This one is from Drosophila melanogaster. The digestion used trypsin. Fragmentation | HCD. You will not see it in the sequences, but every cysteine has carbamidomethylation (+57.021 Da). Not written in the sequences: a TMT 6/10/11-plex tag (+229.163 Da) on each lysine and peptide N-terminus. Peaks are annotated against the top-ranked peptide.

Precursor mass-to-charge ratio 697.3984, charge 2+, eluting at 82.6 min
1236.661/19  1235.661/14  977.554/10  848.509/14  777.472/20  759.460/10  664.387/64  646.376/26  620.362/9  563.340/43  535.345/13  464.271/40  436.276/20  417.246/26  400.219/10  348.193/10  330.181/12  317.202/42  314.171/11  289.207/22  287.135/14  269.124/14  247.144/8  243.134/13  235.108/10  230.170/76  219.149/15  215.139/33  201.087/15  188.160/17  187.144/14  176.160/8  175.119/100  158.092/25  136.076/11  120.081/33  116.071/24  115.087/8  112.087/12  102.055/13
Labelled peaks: y1 +R (175.119) | y3 +LE (417.246) | b1 +S (317.202) | b2 +F (464.271) | b3 +V (563.340) | b4 +T (664.387) | b5 +I (777.472) | b6 +A (848.509) | b7 +E (977.554) | y1-17 (158.092) | y2-17 (287.135) | y3-17 (400.219) | b4-18 (646.376) | b5-18 (759.460) | a1 (289.207) | a2 (436.276) | a3 (535.345) | int. TI-28 (187.144) | int. AE (201.087) | int. TI (215.139) | int. FV-28 (219.149) | int. EL (243.134) | int. FV (247.144) | int. IAE (314.171) | int. FVT-18 (330.181) | int. FVT (348.193) | immonium E (102.055) | immonium R-17 (112.087) | immonium F (120.081) | intact tag (230.170)
Proposed sequence: SFVTIAELER
Estimated confidence: 99%
Runners-up: nothing close
Mods: only the fixed ones; Chemical formula: C60[13C]4H105N14[15N]O19; Monoisotopic mass: 1392.7816 Da; Error: +0.5 ppm; Residues the ladder does not order: L8-E9